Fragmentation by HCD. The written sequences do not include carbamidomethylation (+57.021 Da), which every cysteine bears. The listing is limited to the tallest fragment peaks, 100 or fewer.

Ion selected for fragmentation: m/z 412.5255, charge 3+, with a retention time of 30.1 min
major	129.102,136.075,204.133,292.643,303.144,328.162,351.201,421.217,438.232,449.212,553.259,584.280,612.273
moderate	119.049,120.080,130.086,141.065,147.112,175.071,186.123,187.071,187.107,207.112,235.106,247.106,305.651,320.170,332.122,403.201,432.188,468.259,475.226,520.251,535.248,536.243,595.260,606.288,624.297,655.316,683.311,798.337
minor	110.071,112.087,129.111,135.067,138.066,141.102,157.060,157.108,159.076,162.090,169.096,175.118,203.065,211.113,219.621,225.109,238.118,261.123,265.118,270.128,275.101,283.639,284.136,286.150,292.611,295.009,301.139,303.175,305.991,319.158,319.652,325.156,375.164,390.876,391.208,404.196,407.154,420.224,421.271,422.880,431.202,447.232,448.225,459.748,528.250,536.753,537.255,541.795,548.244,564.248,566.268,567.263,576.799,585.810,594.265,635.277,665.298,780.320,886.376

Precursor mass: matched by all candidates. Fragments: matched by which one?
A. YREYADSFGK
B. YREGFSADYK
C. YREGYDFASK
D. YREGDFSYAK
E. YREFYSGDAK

Option: A; peptide: YREYADSFGK. How many b and y ions does each candidate match? 14 for A, 5 for B, 5 for C, 5 for D and 5 for E.

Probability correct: 0.99
Assignments:
immonium R-NH3 112.087
immonium F 120.080
y1-H2O 129.102
y1-NH3 130.086
immonium Y 136.075
y1 147.112
AD-CO internal 159.076
DS-CO internal 175.071
y2-H2O 186.123
AD internal 187.071
y2-NH3 187.107
DS internal 203.065
y2 204.133
YA-CO internal 207.112
y4^2+ 219.621
b3^2+ 225.109
YA internal 235.106
RE internal 286.150
b2-NH3 303.144
b2 320.170
y3 351.201
DSFG internal 407.154
y4-H2O 420.224
a3 421.217
b3-H2O 431.202
b3-NH3 432.188
y4 438.232
b3 449.212
REYA internal 520.251
y5-H2O 535.248
y9^2+ 536.753
y5 553.259
a4 584.280
b4-H2O 594.265
y6-H2O 606.288
b4 612.273
y6 624.297
a5 655.316
b5-H2O 665.298
b5 683.311
b6-H2O 780.320
b6 798.337